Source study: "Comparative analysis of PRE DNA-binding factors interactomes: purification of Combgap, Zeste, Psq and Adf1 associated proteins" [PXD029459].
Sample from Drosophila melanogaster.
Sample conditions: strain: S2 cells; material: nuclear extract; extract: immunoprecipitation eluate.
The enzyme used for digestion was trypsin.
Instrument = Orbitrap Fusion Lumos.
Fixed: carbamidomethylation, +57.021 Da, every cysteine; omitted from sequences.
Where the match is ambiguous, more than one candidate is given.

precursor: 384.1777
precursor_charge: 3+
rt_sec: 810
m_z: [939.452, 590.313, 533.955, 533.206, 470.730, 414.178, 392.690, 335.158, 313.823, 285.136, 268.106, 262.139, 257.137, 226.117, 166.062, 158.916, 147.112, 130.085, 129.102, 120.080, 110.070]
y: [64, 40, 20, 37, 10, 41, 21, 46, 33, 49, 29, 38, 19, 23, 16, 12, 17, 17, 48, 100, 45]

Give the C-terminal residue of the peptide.
K = lysine.

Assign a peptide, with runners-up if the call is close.
FHEM[Oxidation]AEKDK
Confidence in the match: 0.99

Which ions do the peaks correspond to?
147.112 = y1, 262.139 = y2, 590.313 = y5, 285.136 = b2, 414.178 = b3, 129.102 = y1-H2O, 130.085 = y1-NH3, 939.452 = y8-CH4SO, 257.137 = a2, 110.070 = imm(H), 120.080 = imm(F)